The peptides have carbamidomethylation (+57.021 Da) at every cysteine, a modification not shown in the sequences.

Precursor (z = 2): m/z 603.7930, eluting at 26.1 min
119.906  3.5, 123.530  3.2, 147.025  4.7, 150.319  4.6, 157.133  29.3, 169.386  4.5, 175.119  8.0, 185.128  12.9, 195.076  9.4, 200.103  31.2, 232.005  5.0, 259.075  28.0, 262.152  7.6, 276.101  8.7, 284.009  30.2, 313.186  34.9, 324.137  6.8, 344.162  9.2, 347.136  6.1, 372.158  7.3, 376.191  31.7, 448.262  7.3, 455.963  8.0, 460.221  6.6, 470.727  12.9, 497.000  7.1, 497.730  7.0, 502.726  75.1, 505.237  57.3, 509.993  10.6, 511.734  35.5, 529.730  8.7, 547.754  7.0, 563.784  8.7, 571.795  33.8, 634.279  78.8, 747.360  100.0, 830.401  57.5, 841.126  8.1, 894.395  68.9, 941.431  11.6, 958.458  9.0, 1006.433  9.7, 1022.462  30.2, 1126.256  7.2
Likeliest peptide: IAQM[Oxidation]LEENSR [99%]
Formula: C48H83N15O19S
Backbone bonds with an ion: 8 of 9
Protein: Tropomodulin-2 (TMOD2, Q9NZR1)
Taxon: Homo sapiens
Observed mass: 1205.571 Da
Stretches of unproven order: I1-A2
Marked peaks: 175.12 y1 +R, 262.15 y2 +S, 376.19 y3 +N, 505.24 y4 +E, 634.28 y5 +E, 747.36 y6 +L, 894.40 y7 +M[Oxidation], 1022.46 y8 +Q, 511.73 y8(2+), 185.13 b2 +IA, 313.19 b3 +Q, 460.22 b4 +M[Oxidation], 830.40 y7-CH4SO, 958.46 y8-CH4SO, 502.73 y8-H2O(2+), 157.13 a2, 571.80 parent-CH4SO(2+), 200.10 internal AQ, 276.10 internal QM[Oxidation], 347.14 internal AQM[Oxidation]

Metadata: The biological source of the sample is Homo sapiens. The fragments were produced by HCD.